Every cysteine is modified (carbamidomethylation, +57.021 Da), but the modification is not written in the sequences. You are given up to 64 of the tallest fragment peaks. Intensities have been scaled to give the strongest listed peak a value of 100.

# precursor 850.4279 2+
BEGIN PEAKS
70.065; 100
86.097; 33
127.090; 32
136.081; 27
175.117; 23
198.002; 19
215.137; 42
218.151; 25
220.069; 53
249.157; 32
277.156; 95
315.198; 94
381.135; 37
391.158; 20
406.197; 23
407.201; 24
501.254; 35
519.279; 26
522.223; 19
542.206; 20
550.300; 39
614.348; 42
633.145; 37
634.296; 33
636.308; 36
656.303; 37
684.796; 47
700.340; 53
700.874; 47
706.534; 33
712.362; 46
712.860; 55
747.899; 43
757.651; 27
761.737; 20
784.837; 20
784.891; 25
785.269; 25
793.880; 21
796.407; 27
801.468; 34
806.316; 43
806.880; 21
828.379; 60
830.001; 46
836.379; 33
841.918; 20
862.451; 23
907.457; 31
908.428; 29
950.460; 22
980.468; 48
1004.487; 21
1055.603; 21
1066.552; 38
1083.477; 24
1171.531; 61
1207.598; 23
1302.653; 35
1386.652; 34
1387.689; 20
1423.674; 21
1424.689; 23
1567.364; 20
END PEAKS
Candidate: LYELDSDIHLADPAK
Posterior probability: 0.99
Molecular formula: C76H118N18O26
Error: -3.1 ppm
Explained intensity: 33%
Order taken from the database: S6-D7, I8-H9, L10-D12, A14-K15
Peaks accounted for: P immonium 70.065, b2 277.156, y3 315.198, y13^2 13C 712.860, y13^2 712.362, y6 614.348, y10 1066.552, b7 836.379, L/I immonium 86.097, b5 634.296, a2 249.157, b4 519.279, y2 218.151, y14-H2O^2 784.891, b3 406.197, y14^2 793.880, precursor-NH3^2 841.918

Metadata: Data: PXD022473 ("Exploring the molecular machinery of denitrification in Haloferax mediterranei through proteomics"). This one is from Haloferax mediterranei ATCC 33500. The sample: strain: R-4 (ATCC 33500); material: membrane fraction (detergent micelles); genotype: wild type; treatment: anaerobic with 50 mM nitrate (denitrifying); time: 6 days anaerobic incubation; medium: 20% salt water with 0.5% yeast extract; extract: Triton X-100 solubilised membrane proteins; method: reversed-phase peptide LC, positive ESI QTOF, Auto MS/MS. Enzyme: trypsin. Precursors were fragmented using CID.